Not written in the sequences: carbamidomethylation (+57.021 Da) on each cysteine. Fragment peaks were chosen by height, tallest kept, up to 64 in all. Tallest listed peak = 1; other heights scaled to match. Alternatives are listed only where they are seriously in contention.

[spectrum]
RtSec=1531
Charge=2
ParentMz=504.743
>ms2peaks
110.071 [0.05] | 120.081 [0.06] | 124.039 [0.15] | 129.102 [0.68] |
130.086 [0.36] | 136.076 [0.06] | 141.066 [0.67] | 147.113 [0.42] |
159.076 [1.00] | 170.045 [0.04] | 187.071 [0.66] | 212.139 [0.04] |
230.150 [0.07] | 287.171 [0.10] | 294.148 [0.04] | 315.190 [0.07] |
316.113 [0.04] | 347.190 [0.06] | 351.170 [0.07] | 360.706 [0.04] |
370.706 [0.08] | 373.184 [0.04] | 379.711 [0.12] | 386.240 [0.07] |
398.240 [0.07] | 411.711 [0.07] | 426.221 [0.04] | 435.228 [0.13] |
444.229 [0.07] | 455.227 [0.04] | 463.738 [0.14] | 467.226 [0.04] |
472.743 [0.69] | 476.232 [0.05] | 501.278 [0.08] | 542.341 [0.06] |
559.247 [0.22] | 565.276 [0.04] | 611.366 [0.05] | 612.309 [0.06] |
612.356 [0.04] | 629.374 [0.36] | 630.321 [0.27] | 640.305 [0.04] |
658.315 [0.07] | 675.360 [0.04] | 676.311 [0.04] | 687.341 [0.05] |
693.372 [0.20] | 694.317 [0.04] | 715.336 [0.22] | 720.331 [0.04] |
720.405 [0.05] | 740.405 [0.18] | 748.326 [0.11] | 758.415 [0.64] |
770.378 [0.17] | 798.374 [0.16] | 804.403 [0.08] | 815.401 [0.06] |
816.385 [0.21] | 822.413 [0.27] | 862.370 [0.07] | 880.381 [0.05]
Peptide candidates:
1) GEESRVGM[+15.9949]K - very high
Modified residues: oxidation on M8
Formula: C39H69N13O16S
Monoisotopic mass: 1007.4706 Da
Measured neutral mass: 1007.471 Da
Peptide ends: one end was not made by the enzyme
Stretches of unproven order: S4-R5
Peak labels: {"y1-H2O": 129.102, "y1-NH3": 130.086, "y1": 147.113, "a2": 159.076, "b2": 187.071, "y2-CH4SO": 230.150, "y3-CH4SO": 287.171, "y2": 294.148, "y6-CH4SO^2+": 315.190, "b3": 316.113, "y6^2+": 347.190, "y3": 351.170, "int(ESR)": 373.184, "y7-CH4SO^2+": 379.711, "y4-CH4SO": 386.240, "y7^2+": 411.711, "y8-H2O^2+": 467.226, "p-CH4SO^2+": 472.743, "y8^2+": 476.232, "y5-CH4SO": 542.341, "b5": 559.247, "y6-CH4SO": 629.374, "a6": 630.321, "b6-H2O": 640.305, "b6": 658.315, "y6-H2O": 675.360, "a7": 687.341, "y6": 693.372, "b7": 715.336, "y7-CH4SO": 758.415, "b8-CH4SO": 798.374, "y7-H2O": 804.403, "y7": 822.413, "b8": 862.370}

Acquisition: The analysed material came from Doryteuthis pealeii. The proteins were cleaved with trypsin. The fragmentation method was HCD, and the measurements were made on Orbitrap Exploris 480.